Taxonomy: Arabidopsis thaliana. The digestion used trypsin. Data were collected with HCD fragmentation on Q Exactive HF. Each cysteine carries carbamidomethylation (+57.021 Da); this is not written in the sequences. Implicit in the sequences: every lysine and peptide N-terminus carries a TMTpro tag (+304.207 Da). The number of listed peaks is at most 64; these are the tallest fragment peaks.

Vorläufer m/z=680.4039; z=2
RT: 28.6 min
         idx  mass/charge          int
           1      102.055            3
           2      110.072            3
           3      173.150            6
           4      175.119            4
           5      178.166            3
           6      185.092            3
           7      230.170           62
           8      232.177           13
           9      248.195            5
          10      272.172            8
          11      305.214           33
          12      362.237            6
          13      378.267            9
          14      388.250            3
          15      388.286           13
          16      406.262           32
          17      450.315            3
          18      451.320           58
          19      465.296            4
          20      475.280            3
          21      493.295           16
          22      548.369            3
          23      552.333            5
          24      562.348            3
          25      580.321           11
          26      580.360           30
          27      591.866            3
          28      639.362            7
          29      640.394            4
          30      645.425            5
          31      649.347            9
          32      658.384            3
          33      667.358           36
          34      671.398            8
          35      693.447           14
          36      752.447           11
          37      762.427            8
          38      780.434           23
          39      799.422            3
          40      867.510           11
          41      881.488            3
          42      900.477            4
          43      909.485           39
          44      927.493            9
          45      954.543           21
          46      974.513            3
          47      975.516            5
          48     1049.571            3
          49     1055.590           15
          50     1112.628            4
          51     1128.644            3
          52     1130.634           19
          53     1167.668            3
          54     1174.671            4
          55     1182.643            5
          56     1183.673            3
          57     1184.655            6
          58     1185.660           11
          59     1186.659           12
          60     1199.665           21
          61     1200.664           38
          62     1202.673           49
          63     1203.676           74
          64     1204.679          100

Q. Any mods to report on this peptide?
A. No reportable modification.

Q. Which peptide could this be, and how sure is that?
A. TSSSIEK
Chance of being right: 0.99
Runners-up: none

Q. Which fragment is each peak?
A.
  451.320 y1
  909.485 b6
  667.358 b4
  305.214 tag ion
  406.262 b1
  580.360 y2
  954.543 y6
  493.295 b2
  693.447 y3
  580.321 b3
  867.510 y5
  649.347 b4-H2O
  378.267 a1
  762.427 b5-H2O
  671.398 p-H2O(2+)
  639.362 a4
  552.333 a3
  465.296 a2
  562.348 y2-H2O
  881.488 a6
  475.280 b2-H2O
  102.055 E immonium

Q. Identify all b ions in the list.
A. b1, b2, b3, b4 and b6.